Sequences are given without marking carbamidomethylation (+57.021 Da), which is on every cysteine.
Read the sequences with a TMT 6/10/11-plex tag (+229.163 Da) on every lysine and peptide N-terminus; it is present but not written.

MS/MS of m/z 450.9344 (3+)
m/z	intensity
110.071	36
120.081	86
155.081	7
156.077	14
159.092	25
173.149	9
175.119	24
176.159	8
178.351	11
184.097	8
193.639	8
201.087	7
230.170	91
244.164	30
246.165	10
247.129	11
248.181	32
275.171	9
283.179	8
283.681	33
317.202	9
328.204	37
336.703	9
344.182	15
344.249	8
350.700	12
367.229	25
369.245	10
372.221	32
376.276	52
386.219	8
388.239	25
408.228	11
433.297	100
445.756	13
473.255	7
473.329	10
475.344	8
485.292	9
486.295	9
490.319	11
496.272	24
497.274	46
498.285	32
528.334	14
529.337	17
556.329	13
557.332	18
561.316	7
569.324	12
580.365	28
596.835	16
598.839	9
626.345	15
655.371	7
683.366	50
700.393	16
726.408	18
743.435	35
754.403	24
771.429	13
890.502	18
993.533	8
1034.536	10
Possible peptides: {"REAGGAFGK": 0.99}
Monoisotopic mass: 1349.7821 Da
Bond coverage: 5 of 8
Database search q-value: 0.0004
Peptide ends: one end was not made by the enzyme
Matched peaks:
mz,ion
120.081,immonium F
193.639,b1^2+
230.170,cleaved tag
350.700,b5^2+
376.276,y1
386.219,b6^2+
433.297,y2
498.285,b2-NH3
569.324,b3-NH3
580.365,y3
626.345,b4-NH3
683.366,b5-NH3
700.393,b5
743.435,a6
754.403,b6-NH3
771.429,b6

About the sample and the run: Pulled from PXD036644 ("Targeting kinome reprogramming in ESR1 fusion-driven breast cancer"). Species in the dataset: Homo sapiens and Mus musculus. The sample: material: patient-derived xenograft tumor; clinical group: ER-positive breast cancer; fraction: 05. Proteolytic enzyme: trypsin. The instrument was LTQ Orbitrap, and the fragmentation method was HCD.